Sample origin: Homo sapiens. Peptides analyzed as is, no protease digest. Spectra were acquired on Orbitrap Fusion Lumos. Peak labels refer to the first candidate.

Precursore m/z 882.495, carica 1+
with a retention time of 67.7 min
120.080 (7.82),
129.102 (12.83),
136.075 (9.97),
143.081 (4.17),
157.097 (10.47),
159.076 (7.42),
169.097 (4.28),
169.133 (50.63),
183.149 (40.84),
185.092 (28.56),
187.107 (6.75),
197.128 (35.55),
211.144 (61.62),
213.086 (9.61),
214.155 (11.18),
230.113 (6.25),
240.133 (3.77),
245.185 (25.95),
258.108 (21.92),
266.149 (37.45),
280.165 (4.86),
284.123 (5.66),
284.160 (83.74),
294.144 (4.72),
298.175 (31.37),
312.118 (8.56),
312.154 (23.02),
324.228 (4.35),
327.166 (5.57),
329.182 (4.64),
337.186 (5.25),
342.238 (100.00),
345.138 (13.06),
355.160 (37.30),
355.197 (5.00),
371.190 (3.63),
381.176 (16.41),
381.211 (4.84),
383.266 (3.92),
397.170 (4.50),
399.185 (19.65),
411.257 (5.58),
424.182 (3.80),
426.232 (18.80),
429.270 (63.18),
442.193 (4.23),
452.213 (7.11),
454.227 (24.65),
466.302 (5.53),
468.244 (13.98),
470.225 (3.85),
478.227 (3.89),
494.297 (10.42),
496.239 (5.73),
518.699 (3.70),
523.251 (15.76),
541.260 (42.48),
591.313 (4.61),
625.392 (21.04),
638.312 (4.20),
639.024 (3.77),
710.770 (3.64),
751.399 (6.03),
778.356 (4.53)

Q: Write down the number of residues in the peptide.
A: Its length is 9 residues.

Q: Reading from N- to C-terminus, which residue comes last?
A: Leucine or isoleucine [L/I].

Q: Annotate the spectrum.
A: 342.238 is y3; 284.160 is internal PVS; 429.270 is y4; 541.260 is b6; 266.149 is internal PVS-H2O; 355.160 is b4; 298.175 is internal SPL; 245.185 is y2; 454.227 is b5; 312.154 is internal DPV; 258.108 is b3; 625.392 is y6; 399.185 is internal DPVS; 426.232 is a5; 523.251 is b6-H2O; 494.297 is internal PVSPL; 230.113 is a3; 751.399 is b8; 284.123 is internal ADP; 411.257 is y4-H2O; 327.166 is a4; 280.165 is internal SPL-H2O; 381.211 is internal PVSP; 324.228 is y3-H2O; 638.312 is b7; 143.081 is b2

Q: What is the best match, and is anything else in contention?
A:
- AADPVSPLL (99%)

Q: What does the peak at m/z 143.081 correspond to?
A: For m/z 143.081, the assignment is b2: the first 2 residues (AA), charge 1+.